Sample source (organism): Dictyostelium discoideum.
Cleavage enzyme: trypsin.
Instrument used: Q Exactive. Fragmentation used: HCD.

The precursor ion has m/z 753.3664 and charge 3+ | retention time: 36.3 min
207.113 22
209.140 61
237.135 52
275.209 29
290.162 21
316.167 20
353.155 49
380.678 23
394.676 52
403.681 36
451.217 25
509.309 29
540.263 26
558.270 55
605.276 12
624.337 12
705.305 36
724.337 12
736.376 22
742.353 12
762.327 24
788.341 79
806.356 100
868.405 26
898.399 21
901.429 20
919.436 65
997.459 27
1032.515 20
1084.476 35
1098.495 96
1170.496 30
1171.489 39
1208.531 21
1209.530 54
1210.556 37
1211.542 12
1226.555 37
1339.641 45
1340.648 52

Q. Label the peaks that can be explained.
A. [(275.209, "y2 +KK"), (509.309, "y4 +AY"), (624.337, "y5 +D"), (868.405, "y7 +DE"), (997.459, "y8 +E"), (1098.495, "y9 +T"), (1226.555, "y10 +Q"), (1339.641, "y11 +L"), (237.135, "b2 +HV"), (558.270, "b5 +ASY"), (705.305, "b6 +M(+15.99)"), (353.155, "b6++"), (806.356, "b7 +T"), (403.681, "b7++"), (919.436, "b8 +L"), (1032.515, "b9 +L"), (1209.530, "y10-NH3"), (290.162, "b3-H2O"), (540.263, "b5-H2O"), (742.353, "b7-CH4SO"), (788.341, "b7-H2O"), (394.676, "b7-H2O++"), (901.429, "b8-H2O"), (451.217, "b8-H2O++"), (209.140, "a2"), (1340.648, "y11 isotope")]

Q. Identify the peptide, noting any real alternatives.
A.
#1 HVASYM(+15.99)TLLQTEDEDAYKK (0.99)